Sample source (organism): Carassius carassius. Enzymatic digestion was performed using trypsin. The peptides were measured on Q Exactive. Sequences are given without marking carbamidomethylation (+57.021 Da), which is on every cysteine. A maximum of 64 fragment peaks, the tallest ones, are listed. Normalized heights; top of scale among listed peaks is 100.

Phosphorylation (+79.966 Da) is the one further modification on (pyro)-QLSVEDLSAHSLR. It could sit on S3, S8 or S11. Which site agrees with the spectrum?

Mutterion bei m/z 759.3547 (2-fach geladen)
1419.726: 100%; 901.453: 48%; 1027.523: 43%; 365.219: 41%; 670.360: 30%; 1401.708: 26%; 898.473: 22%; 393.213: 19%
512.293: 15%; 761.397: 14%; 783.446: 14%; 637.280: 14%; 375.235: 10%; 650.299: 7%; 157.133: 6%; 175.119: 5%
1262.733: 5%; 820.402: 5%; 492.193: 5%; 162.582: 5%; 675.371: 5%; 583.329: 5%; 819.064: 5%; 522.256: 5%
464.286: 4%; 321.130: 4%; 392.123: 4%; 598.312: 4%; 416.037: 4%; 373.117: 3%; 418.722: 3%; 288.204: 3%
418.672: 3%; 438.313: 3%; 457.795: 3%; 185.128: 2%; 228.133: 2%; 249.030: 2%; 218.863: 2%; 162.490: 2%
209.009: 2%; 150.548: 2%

The assignment to S3 agrees with y6 at 670.360, y8 at 898.473 and y9 at 1027.523, while the assignment to S8 does not. y6 at 670.360, y8 at 898.473 and y9 at 1027.523 will fit S3 but will not fit S11. So it is S3: (pyro)-QLS(ph)VEDLSAHSLR.

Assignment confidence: 0.99
Annotated peaks: 175.119 (y1) | 288.204 (y2) | 375.235 (y3) | 512.293 (y4) | 583.329 (y5) | 670.360 (y6) | 783.446 (y7) | 898.473 (y8) | 1027.523 (y9) | 392.123 (b3) | 598.312 (y11-H3PO4^2) | 393.213 (b4-H3PO4) | 522.256 (b5-H3PO4) | 637.280 (b6-H3PO4)